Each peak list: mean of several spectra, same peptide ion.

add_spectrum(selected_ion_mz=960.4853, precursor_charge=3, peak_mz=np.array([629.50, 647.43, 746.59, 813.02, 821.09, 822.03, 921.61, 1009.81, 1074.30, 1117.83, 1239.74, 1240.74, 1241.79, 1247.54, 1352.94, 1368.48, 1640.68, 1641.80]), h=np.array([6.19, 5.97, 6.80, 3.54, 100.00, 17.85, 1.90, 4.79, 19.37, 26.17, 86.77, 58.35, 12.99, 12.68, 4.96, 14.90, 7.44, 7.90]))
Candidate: (itraq4)-DEEQSPDWDSHGLPANIVVQLNK(itraq4) (0.60)
Ions assigned: 1239.74 = y10; 1352.94 = y11; 1074.30 = y18++; 1640.68 = b13; 821.09 = b13++; 629.50 = y4-NH3; 1117.83 = y19++ or b19++; 1240.74 = y10 isotope; 1641.80 = b13 isotope

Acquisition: The sample was prepared from Arabidopsis thaliana. Ions fragmented via CID. Fragment masses are of low resolution, good to about 0.5 m/z.